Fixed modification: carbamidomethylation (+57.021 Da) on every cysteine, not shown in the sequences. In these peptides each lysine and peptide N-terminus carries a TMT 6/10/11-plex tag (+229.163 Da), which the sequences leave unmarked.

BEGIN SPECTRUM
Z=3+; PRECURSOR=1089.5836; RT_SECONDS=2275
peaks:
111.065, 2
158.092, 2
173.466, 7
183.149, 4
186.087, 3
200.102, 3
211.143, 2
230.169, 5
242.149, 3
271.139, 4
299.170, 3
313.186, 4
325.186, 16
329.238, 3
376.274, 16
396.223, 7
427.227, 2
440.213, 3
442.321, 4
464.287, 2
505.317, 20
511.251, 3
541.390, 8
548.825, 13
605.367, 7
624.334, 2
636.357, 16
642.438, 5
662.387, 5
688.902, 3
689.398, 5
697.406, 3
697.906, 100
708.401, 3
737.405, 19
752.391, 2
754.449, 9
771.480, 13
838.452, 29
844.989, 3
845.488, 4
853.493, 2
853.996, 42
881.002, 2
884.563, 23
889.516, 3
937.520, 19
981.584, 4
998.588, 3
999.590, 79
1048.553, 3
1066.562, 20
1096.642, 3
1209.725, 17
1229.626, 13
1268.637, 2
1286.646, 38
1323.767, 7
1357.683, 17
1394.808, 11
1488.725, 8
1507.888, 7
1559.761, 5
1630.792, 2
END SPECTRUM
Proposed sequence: VLVTEIDPINALQAAMAGYEVTTMEK selected as M+1 [99%]
PTMs: only the fixed ones
Elemental formula: C139[13C]8H243N31[15N]2O45S2
Intensity explained: 68%
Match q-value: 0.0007
Protein: Adenosylhomocysteinase (CTHT_0031560, G0S4M7)
Position in protein: 242-267
Assigned peaks:
| m/z | ion |
|---|---|
| 999.590 | b7 |
| 1286.646 | y9 |
| 838.452 | y5 |
| 884.563 | b6 |
| 505.317 | y2 |
| 1066.562 | y7 |
| 937.520 | y6 |
| 737.405 | y4 |
| 1209.725 | b9 |
| 1357.683 | y10 |
| 325.186 | internal-PIN |
| 376.274 | y1 |
| 636.357 | y3 |
| 771.480 | b5 |
| 1229.626 | y8 |
| 1394.808 | b11 |
| 541.390 | b3 |
| 1488.725 | y11 |
| 1507.888 | b12 |
| 1323.767 | b10 |
| 396.223 | internal-PINA |
| 1559.761 | y12 |
| 230.169 | intact tag |
| 642.438 | b4 |
| 271.139 | internal-QAA |
| 981.584 | b7-H2O |
| 313.186 | internal-ALQ |
| 183.149 | internal-PI-CO |
| 442.321 | b2 |
| 440.213 | internal-DPIN |
| 299.170 | internal-INA |
| 200.102 | internal-QA |
| 1096.642 | b8 |
| 242.149 | internal-LQ |
| 329.238 | b1 |
| 186.087 | internal-NA |
| 1048.553 | y7-H2O |
| 1268.637 | y9-H2O |
| 427.227 | internal-NALQ |
| 211.143 | internal-PI |
| 1630.792 | y13 |
| 158.092 | internal-NA-CO |

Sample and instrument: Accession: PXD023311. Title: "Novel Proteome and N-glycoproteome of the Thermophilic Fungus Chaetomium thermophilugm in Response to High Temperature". The sample comes from Thermochaetoides thermophila. Experimental condition: strain: CGMCC 3.17990; material: mycelium; medium: CCM medium; time: 3 days growth; temperature: 30, 50 and 55 °C mixed in one TMT set; fraction: 12. Digested with trypsin. Spectra from Q Exactive Plus, fragmentation method HCD.